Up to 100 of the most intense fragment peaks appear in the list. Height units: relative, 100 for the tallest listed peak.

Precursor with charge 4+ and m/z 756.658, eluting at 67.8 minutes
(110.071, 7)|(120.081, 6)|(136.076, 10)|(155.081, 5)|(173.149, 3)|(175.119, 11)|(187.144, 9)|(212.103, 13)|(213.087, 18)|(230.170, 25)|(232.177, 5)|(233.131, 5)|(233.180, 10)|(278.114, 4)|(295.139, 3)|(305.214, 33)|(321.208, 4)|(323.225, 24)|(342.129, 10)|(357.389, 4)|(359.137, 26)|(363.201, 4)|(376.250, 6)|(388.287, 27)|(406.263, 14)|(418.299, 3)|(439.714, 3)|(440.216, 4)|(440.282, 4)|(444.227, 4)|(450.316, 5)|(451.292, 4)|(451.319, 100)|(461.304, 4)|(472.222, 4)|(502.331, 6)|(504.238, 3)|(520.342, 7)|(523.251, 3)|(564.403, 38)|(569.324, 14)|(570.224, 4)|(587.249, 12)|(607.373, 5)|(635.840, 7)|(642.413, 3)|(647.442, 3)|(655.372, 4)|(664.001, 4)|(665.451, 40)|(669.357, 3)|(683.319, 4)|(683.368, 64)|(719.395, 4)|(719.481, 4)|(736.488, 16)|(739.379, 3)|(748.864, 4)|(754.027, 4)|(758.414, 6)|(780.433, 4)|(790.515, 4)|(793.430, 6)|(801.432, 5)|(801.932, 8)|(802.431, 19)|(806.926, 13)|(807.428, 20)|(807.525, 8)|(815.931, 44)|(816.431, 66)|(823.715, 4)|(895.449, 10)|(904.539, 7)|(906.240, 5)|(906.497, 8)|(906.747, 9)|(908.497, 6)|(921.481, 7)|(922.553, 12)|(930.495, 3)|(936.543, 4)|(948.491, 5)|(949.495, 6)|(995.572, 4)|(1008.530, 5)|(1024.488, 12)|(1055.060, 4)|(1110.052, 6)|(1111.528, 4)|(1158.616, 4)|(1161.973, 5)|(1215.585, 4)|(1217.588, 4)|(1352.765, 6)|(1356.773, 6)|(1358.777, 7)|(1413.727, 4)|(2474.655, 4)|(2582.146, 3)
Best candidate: (tmtpro)-TYNPDESSK(tmtpro)PNM(ox)IDAATLK(tmtpro)
Posterior probability: 0.95
Cleavages seen: 14 of 18
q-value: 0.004
Protein: Fibrinogen gamma chain (FGG, P02679)
Precursor neutral mass: 3022.603 Da
Specificity: one end was not made by the enzyme
Peak labels: 136.076 Imm-Y; 212.103 internal NP; 213.087 internal PD; 278.114 internal YN; 305.214 whole tag; 342.129 internal PDE; 359.137 internal PNM(ox); 406.263 b1; 451.319 y1; 472.222 internal PNM(ox)I; 502.331 internal SK(tmtpro)-H2O; 520.342 internal SK(tmtpro); 564.403 y2; 569.324 b2; 587.249 internal PNM(ox)ID; 607.373 internal SSK(tmtpro); 647.442 y3-H2O; 655.372 a3; 665.451 y3; 683.368 b3; 736.488 y4; 806.926 b9-H2O 2+; 807.428 b9-H2O 2+ isotope; 807.525 y5; 815.931 b9 2+; 816.431 b9 2+ isotope; 895.449 b5; 904.539 y6-H2O; 921.481 b11 2+; 922.553 y6; 948.491 internal PDESSK(tmtpro); 1024.488 b6; 1111.528 b7

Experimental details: The analysed material came from Homo sapiens. The proteins underwent trypsin digestion. Setup: Orbitrap Exploris 480, HCD.